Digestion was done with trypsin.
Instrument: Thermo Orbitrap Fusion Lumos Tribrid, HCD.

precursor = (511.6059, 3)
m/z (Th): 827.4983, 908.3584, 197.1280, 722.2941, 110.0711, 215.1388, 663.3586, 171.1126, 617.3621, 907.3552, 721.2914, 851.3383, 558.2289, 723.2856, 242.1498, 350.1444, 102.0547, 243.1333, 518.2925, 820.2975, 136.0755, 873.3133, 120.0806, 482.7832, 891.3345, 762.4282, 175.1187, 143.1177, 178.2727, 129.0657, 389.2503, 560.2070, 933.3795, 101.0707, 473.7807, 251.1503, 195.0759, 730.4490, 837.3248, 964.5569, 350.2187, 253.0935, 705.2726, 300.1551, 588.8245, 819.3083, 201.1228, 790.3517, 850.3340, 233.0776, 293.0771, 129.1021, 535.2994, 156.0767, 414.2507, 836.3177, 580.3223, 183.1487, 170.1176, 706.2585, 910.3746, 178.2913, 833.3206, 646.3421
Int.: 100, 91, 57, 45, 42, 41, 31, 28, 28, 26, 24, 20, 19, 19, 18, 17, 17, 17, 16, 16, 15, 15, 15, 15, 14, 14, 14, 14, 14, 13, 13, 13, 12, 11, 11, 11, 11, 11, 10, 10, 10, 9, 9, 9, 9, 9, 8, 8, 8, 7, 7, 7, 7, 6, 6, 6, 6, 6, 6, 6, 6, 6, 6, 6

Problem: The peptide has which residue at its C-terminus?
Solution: R = arginine.

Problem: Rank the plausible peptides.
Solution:
1. EINPDHPIVETLR (0.99)

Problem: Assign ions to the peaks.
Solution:
175.1187: y1
389.2503: y3
518.2925: y4
617.3621: y5
730.4490: y6
827.4983: y7
414.2507: y7++
964.5569: y8
482.7832: y8++
588.8245: y10++
243.1333: b2
473.7807: y8-H2O++
102.0547: a1
215.1388: a2
350.1444: int. PDH
110.0711: Imm-H